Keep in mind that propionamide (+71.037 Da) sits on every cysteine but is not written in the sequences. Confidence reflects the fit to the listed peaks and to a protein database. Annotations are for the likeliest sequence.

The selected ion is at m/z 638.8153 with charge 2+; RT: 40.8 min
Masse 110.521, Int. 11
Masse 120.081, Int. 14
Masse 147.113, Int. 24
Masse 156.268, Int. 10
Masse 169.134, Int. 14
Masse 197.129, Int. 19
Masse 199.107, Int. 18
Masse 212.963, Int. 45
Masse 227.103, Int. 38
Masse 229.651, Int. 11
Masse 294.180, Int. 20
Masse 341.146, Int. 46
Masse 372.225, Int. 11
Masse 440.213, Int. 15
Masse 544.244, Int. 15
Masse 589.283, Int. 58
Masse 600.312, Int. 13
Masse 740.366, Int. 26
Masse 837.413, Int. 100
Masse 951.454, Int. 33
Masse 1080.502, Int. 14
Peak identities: y1 +K = 147.113; y2 +F = 294.180; y6 = 740.366; y7 +P = 837.413; y8 +N = 951.454; y9 +E = 1080.502; y10(2+) +P = 589.283; b2 +VP = 197.129; b4 +EN = 440.213; a2 = 169.134; int PE-28 = 199.107; int PE = 227.103; int PEN = 341.146; int PPSM[Dioxidation]V = 544.244; Imm-F = 120.081
Potential peptides:
- VPENPPSM[Dioxidation]VFK (85%)
PTMs: dioxidation on M8 | Calculated monoisotopic mass: 1275.6169 Da | Error: -0.7 ppm | Precursor neutral mass: 1275.616 Da

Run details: The biological source of the sample is Bos taurus. The sample: strain: German Holstein; material: kidney cortex and medulla; medium: total mixed ration, 15% crude protein. Digested with trypsin. Run on Q Exactive HF.